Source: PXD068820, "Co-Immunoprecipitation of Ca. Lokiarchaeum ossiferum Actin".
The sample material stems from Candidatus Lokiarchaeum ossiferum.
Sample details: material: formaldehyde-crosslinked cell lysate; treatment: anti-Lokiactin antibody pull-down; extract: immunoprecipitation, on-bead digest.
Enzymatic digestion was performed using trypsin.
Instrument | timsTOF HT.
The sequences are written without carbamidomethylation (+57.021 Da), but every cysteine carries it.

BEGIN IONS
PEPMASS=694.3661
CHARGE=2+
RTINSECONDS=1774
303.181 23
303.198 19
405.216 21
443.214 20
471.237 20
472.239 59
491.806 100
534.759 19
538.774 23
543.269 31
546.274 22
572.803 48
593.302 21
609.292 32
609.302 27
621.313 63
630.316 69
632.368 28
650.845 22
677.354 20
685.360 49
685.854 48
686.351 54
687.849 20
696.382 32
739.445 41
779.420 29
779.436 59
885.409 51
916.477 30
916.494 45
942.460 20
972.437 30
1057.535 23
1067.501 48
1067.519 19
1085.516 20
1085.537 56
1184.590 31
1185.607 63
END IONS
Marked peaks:
y3	303.198
b7++	443.214
b4	472.239
b9-NH3++	534.759
b9++	543.269
y10++	572.803
b5	609.302
b11++	621.313
y11++	630.316
y6	632.368
p-H2O++	685.360
p-NH3++	685.854
p-NH3++ iso1	686.351
y7	779.436
b7	885.409
y8	916.494
b8	972.437
a9	1057.535
b9-H2O	1067.519
b9	1085.516
b10	1184.590
Best candidate: KDVEHFESIVGK
Assignment confidence: 99%
PTMs: none
Formula: C62H98N16O20
Matched intensity: 56%
Organism: Candidatus Lokiarchaeum
Neutral mass: 1386.718 Da
Stretches of unproven order: V3-E4